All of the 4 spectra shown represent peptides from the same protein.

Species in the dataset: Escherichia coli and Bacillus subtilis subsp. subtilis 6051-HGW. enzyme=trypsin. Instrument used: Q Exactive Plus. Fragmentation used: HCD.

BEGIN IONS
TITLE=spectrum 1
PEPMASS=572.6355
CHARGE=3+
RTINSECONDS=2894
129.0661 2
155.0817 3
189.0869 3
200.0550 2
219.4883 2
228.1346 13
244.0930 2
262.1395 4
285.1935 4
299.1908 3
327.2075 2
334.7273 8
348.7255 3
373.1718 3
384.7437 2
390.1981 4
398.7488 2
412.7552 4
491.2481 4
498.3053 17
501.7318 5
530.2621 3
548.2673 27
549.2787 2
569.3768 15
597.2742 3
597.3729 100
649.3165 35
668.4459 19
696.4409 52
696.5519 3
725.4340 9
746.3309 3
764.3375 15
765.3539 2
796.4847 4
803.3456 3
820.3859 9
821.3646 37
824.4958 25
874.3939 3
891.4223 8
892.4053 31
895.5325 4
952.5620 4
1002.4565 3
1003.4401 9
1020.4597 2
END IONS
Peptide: VRELVVQAGN[+0.9840]TGTQDK
ID confidence: 0.99
Peak annotations:
m/z 129.0661: internal-AG
m/z 228.1346: internal-VQ
m/z 244.0930: internal-QD
m/z 262.1395: y_2
m/z 299.1908: b_5 2+
m/z 348.7255: b_6 2+
m/z 373.1718: y_3-NH3
m/z 390.1981: y_3
m/z 412.7552: b_7 2+
m/z 491.2481: y_4
m/z 498.3053: b_4
m/z 501.7318: y_10-H2O 2+
m/z 530.2621: y_5-H2O
m/z 548.2673: y_5
m/z 569.3768: a_5
m/z 597.3729: b_5
m/z 649.3165: y_6
m/z 668.4459: a_6
m/z 696.4409: b_6
m/z 746.3309: y_7-H2O
m/z 764.3375: y_7
m/z 803.3456: y_8-H2O
m/z 821.3646: y_8
m/z 824.4958: b_7
m/z 874.3939: y_9-H2O
m/z 892.4053: y_9
m/z 895.5325: b_8
m/z 952.5620: b_9
m/z 1002.4565: y_10-H2O
m/z 1003.4401: y_10-NH3
m/z 1020.4597: y_10

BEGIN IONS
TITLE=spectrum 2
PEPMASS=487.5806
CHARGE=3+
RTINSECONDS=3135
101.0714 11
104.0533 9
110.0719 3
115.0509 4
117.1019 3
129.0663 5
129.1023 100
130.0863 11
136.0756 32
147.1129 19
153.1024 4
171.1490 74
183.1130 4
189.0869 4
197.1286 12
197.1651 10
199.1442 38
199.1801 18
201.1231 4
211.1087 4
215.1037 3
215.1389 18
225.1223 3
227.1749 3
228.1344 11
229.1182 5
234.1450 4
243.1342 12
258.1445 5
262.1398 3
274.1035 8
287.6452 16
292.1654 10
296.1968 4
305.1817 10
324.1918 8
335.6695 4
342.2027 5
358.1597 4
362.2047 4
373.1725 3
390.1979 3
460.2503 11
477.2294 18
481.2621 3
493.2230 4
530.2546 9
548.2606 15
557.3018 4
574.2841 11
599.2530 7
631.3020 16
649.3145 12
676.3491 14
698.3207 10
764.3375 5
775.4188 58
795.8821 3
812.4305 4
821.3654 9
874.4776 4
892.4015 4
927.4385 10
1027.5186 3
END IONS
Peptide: ELVVQAGN[+0.9840]TGTQDK
ID confidence: 0.99
Peak annotations:
m/z 101.0714: immonium Q
m/z 129.1023: y_1-H2O
m/z 130.0863: y_1-NH3
m/z 147.1129: y_1
m/z 215.1389: a_2
m/z 225.1223: b_2-H2O
m/z 243.1342: b_2
m/z 262.1398: y_2
m/z 274.1035: internal-GN[+0.9840]T
m/z 324.1918: b_3-H2O
m/z 342.2027: b_3
m/z 373.1725: y_3-NH3
m/z 390.1979: y_3
m/z 530.2546: y_5-H2O
m/z 631.3020: y_6-H2O
m/z 649.3145: y_6
m/z 764.3375: y_7
m/z 821.3654: y_8
m/z 892.4015: y_9

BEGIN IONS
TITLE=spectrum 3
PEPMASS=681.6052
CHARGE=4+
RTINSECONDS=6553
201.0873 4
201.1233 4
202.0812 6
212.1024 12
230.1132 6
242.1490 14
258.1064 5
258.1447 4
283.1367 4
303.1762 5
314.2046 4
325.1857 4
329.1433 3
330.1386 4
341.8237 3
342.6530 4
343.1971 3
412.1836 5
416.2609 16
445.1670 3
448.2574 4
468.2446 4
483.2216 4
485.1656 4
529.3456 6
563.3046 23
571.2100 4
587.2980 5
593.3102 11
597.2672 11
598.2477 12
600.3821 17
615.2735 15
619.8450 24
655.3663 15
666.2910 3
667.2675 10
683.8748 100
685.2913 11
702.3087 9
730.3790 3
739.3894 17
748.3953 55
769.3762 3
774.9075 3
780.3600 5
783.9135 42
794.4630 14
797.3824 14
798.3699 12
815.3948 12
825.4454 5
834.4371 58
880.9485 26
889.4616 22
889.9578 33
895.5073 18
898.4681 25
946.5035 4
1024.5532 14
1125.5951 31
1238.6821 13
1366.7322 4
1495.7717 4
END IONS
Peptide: NSQDGISLIQTAEGALTETH[+57.0215]AILQR
ID confidence: 0.90
Peak annotations:
m/z 201.0873: internal-AE
m/z 201.1233: internal-IS
m/z 202.0812: b_2
m/z 212.1024: internal-QT-H2O
m/z 230.1132: internal-QT
m/z 242.1490: internal-IQ
m/z 258.1064: internal-AEG
m/z 258.1447: internal-GIS
m/z 303.1762: y_2
m/z 314.2046: internal-ISL
m/z 325.1857: internal-IQT-H2O
m/z 329.1433: internal-AEGA
m/z 330.1386: b_3
m/z 343.1971: internal-IQT
m/z 416.2609: y_3
m/z 445.1670: b_4
m/z 448.2574: y_7 2+
m/z 485.1656: b_5-NH3
m/z 529.3456: y_4
m/z 563.3046: y_9 2+
m/z 597.2672: b_6-H2O
m/z 598.2477: b_6-NH3
m/z 600.3821: y_5
m/z 615.2735: b_6
m/z 619.8450: y_10 2+
m/z 655.3663: y_11 2+
m/z 683.8748: y_12 2+
m/z 702.3087: b_7
m/z 739.3894: y_13-H2O 2+
m/z 748.3953: y_13 2+
m/z 774.9075: y_14-H2O 2+
m/z 783.9135: y_14 2+
m/z 794.4630: y_6
m/z 797.3824: b_8-H2O
m/z 798.3699: b_8-NH3
m/z 815.3948: b_8
m/z 834.4371: y_15 2+
m/z 889.4616: y_16-H2O 2+
m/z 889.9578: y_16-NH3 2+
m/z 895.5073: y_7
m/z 898.4681: y_16 2+
m/z 946.5035: y_17-NH3 2+
m/z 1024.5532: y_8
m/z 1125.5951: y_9
m/z 1238.6821: y_10
m/z 1366.7322: y_12
m/z 1495.7717: y_13

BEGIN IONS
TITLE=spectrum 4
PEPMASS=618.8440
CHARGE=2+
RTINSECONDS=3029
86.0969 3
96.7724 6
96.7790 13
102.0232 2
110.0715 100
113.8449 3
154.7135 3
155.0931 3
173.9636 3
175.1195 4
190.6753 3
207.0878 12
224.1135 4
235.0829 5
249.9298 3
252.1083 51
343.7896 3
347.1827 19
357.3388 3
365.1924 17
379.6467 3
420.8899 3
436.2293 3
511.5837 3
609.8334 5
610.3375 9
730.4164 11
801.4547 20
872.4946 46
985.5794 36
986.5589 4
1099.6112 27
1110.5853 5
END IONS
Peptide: HNIAALNTLNR
ID confidence: 0.99
Peak annotations:
m/z 86.0969: immonium L/I
m/z 110.0715: immonium H
m/z 175.1195: y_1
m/z 224.1135: a_2
m/z 235.0829: b_2-NH3
m/z 252.1083: b_2
m/z 347.1827: b_3-H2O
m/z 365.1924: b_3
m/z 436.2293: b_4
m/z 609.8334: p-H2O 2+
m/z 610.3375: p-NH3 2+
m/z 730.4164: y_6
m/z 801.4547: y_7
m/z 872.4946: y_8
m/z 985.5794: y_9
m/z 1099.6112: y_10

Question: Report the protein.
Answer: Flagellin (hag, P02968, Bacillus subtilis).

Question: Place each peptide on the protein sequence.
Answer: HNIAALNTLNR (5-15), NSQDGISLIQTAEGALTETHAILQR (65-89), VRELVVQAGNTGTQDK (90-105), ELVVQAGNTGTQDK (92-105).

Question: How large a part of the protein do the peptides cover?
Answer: 52 of its 304 residues (17%).